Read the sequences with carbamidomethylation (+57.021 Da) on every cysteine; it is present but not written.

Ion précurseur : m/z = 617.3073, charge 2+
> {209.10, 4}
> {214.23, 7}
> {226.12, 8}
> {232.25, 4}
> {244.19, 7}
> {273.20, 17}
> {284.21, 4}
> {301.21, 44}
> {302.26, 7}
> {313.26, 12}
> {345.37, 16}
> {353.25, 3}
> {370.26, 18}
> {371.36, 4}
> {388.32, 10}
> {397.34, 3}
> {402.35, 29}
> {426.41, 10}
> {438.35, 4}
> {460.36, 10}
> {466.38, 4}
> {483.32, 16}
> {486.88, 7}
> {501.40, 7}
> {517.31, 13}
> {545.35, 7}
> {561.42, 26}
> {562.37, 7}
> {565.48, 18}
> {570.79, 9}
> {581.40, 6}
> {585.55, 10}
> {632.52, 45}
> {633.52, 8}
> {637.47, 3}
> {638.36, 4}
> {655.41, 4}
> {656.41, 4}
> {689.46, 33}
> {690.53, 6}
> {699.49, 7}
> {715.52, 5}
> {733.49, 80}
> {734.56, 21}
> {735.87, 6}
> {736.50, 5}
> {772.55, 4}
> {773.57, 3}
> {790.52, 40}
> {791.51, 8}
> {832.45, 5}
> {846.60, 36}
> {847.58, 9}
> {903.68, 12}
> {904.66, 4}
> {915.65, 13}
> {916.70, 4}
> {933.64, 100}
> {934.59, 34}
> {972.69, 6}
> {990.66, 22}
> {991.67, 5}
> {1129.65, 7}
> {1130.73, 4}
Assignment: none found
Measured neutral mass: 1232.600 Da

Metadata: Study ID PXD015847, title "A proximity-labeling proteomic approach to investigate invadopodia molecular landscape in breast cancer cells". The specimen is from Homo sapiens. Experimental condition: strain: MDA-MB-231; material: cells; extract: avidin pulldown of biotinylated proteins. Enzymatic digestion was performed using trypsin. Instrument for these spectra: LTQ Orbitrap Velos. Expect fragment mass errors of up to 0.5 m/z.